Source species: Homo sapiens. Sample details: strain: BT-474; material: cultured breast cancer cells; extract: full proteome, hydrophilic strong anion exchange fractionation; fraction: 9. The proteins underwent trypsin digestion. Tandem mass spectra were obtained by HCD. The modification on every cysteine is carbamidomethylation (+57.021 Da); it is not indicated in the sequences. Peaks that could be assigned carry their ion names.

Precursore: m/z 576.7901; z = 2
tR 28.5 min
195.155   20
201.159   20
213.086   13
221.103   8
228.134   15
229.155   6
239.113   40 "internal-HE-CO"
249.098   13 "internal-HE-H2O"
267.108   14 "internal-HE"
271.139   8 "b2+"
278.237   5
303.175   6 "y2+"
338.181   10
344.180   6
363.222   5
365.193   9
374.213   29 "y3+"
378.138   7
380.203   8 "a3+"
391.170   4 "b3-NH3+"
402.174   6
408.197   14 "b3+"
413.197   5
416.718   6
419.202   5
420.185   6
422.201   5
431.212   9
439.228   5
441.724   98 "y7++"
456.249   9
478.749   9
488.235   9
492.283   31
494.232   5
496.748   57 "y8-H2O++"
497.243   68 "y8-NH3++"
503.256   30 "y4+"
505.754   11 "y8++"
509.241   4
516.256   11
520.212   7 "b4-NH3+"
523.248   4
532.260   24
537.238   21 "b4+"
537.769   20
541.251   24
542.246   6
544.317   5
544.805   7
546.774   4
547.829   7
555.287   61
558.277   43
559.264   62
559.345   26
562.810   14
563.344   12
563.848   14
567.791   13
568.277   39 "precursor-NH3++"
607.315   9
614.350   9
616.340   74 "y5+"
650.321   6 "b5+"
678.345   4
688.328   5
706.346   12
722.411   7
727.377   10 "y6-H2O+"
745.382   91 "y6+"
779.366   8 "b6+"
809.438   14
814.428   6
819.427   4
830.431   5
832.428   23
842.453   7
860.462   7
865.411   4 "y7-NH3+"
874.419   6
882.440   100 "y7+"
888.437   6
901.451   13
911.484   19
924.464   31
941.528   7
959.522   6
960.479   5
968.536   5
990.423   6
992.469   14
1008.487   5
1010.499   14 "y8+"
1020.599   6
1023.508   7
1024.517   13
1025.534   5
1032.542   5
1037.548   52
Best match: (+43.01)-VQHELEAQR - 99%
Modifications: carbamylation on the N-terminus; Precursor error: -2.3 ppm; Intensity explained: 46%; Cleavages seen: 7 of 8; Taxon: Homo sapiens